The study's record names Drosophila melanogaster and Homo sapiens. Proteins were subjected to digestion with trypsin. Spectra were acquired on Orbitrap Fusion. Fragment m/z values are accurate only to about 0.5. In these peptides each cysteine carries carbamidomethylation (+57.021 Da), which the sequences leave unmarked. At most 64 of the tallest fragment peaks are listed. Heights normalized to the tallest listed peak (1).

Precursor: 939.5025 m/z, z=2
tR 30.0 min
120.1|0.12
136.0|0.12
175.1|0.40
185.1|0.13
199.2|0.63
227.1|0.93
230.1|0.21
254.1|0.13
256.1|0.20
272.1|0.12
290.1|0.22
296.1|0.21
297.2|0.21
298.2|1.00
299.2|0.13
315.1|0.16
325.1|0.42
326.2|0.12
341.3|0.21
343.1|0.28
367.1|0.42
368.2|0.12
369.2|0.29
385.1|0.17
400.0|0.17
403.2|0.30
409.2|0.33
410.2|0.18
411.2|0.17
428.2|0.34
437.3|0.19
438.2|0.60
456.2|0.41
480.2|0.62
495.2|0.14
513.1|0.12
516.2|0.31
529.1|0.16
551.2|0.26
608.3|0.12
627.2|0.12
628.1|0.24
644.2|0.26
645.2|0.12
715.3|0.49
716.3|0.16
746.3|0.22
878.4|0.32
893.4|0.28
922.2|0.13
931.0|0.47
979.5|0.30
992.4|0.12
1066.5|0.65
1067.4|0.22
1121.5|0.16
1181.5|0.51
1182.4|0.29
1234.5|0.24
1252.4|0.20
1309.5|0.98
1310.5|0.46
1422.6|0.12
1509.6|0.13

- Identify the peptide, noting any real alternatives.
  LLAASIGADSTYAQLLDR, confident, 99%

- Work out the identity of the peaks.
  imm. Y 136.0, y1 175.1, a2 199.2, b2 227.1, y2-H2O 272.1, y2 290.1, b3 298.2, a4 341.3, b4 369.2, y3-H2O 385.1, y3 403.2, a5 428.2, b5-H2O 438.2, b5 456.2, y4 516.2, b6-H2O 551.2, b7-H2O 608.3, y5-NH3 or y11²⁺ 627.2, y5 644.2, y5 M+1 645.2, y6 715.3, y6 M+1 716.3, y7 878.4, y8 979.5, y9 1066.5, y9 M+1 1067.4, y10 1181.5, y10 M+1 1182.4, b13 or y11-H2O 1234.5, y11 1252.4, y12 1309.5, y12 M+1 1310.5, y13 1422.6, y14 1509.6

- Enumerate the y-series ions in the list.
  y1, y2, y3, y4, y5, y6, y7, y8, y9, y10, y11, y12, y13 and y14.